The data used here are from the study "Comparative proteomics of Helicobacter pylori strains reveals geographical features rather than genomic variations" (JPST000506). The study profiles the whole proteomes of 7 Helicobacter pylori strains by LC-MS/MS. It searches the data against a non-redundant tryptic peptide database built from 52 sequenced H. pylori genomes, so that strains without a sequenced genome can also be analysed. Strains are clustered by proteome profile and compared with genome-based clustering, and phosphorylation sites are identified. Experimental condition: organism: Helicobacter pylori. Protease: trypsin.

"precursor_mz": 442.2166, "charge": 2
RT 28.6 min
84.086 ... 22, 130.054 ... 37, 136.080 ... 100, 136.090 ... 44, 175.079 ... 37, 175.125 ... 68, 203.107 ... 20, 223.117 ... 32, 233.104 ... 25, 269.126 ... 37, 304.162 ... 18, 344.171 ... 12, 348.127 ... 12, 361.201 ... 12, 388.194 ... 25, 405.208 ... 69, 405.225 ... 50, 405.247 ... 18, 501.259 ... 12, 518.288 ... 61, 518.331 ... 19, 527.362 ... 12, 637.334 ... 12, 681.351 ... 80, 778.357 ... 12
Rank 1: DSYLTER
Est. probability: 98%
Mods: none; Chemical formula: C37H58N10O15; Mass error: +11.7 ppm; Bonds covered: 4 of 6; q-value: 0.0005; Measured neutral mass: 882.419 Da
Peak annotations:
304.16  y_2
405.21  y_3
501.26  y_4-17
518.29  y_4
681.35  y_5